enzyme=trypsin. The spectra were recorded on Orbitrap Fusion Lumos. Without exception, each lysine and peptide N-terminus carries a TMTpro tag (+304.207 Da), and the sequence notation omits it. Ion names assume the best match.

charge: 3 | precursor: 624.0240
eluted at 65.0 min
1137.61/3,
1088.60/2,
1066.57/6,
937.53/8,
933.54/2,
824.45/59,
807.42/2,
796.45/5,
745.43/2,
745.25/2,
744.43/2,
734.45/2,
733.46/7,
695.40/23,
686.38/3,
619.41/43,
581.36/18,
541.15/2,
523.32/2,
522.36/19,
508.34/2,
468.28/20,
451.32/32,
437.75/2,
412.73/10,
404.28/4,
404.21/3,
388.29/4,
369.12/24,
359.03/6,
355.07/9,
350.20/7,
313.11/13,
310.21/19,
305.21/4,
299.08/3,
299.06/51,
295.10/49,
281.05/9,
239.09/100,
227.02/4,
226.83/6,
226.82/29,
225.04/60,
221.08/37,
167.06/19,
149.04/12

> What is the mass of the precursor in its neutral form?
Computed: 1869.050 Da. Method: (m/z − 1.00728) × 3.

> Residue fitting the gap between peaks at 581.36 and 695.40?
Observed difference: 114.04. Matching residue: asparagine (N). Residue mass: 114.04.

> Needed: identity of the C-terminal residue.
It is lysine (K).

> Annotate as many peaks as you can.
b4 824.45, y3 619.41, y1 451.32, b3 695.40, b1 468.28, y3²⁺ 310.21, y2 522.36, b2 581.36, b5 937.53, b6 1066.57, a4 796.45, intact tag 305.21, b7 1137.61, b4-NH3 807.42, y6 933.54

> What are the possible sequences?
{"YINELQ[Deamidated]ANPAK": "99%"}